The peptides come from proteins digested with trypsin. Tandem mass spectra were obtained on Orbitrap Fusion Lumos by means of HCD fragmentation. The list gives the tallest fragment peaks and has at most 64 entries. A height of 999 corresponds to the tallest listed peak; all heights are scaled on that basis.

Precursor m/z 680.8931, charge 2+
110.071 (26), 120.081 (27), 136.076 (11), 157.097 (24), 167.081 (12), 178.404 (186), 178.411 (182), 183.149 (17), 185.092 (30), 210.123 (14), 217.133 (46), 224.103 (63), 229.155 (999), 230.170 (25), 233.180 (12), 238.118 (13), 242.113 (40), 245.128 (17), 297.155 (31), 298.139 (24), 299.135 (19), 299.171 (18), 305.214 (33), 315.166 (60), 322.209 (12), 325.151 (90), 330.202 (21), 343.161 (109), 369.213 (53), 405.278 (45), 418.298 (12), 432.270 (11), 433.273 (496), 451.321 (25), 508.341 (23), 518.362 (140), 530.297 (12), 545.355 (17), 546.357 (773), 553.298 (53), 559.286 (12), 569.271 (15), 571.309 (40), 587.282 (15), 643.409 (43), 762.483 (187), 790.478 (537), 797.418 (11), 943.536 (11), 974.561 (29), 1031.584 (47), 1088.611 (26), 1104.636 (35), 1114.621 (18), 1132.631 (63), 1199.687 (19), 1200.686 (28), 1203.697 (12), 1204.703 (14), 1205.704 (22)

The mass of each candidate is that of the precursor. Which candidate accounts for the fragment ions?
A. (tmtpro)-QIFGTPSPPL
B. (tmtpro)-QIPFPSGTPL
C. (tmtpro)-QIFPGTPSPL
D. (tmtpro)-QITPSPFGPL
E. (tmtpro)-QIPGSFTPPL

B - (tmtpro)-QIPFPSGTPL. How many b and y ions match? 4 for A, 10 for B, 6 for C, 5 for D and 5 for E.

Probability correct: 99%
Ion assignments:
229.155	y2
546.357	b2
790.478	b4
433.273	b1
762.483	a4
518.362	a2
343.161	int. PSGT
224.103	int. PSG-H2O
1132.631	b8
369.213	y4-H2O
553.298	y6-H2O
1031.584	b7
217.133	int. PF-CO
405.278	a1
643.409	b3
571.309	y6
242.113	int. PSG
1104.636	a8
305.214	tag ion
185.092	int. PS
974.561	b6
120.081	immonium F
157.097	int. PS-CO
330.202	y3
1114.621	b8-H2O
245.128	int. PF
587.282	int. PFPSGT
167.081	int. PS-H2O
797.418	y8-H2O